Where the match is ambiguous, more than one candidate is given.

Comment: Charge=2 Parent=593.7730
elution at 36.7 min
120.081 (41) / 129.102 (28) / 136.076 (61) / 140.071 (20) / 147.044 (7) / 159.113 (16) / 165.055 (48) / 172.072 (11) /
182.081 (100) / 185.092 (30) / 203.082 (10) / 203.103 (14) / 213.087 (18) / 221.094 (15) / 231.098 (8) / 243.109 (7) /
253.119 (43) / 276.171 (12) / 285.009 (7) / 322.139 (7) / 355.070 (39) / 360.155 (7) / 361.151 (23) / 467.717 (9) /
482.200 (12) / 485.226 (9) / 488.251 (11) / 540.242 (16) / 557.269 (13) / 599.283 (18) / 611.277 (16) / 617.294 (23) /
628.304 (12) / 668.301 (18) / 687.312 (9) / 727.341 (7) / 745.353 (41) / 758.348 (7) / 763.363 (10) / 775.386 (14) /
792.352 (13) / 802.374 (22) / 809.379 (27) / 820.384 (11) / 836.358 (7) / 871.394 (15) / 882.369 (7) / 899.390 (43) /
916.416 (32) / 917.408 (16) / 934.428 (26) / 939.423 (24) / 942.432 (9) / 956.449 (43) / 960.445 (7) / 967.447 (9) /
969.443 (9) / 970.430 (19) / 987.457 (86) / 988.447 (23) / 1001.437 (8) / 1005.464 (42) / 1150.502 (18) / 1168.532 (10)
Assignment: ETFKEQGNAY
Confidence: 0.99
Calculated mass: 1185.5302 Da
Mass error: +1.0 ppm
Protein: DnaJ homolog subfamily C member 7 (DNAJC7, Q99615)
Protein's organism: Homo sapiens
Stretches of unproven order: E1-T2, K4-Q6
Peak labels:
  120.081 imm(F)
  136.076 imm(Y)
  172.072 int GN
  182.081 y1
  203.103 a2
  213.087 b2-H2O
  231.098 b2
  243.109 int GNA
  253.119 y2
  276.171 int FK
  360.155 b3-H2O
  467.717 b8++
  488.251 b4-H2O
  617.294 b5-H2O
  745.353 b6-H2O
  763.363 b6
  792.352 y7-NH3
  802.374 b7-H2O
  809.379 y7
  820.384 b7
  916.416 b8-H2O
  917.408 b8-NH3
  934.428 b8
  939.423 y8-NH3
  956.449 y8
  987.457 b9-H2O
  988.447 b9-NH3
  1005.464 b9

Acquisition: The sample material stems from Homo sapiens. Experimental condition: material: primary tumor tissue (large intestine); clinical group: colorectal adenocarcinoma; extract: HLA class I peptides (W6/32 immunoprecipitation). Undigested sample; no protease applied. Instrument = Orbitrap Ascend.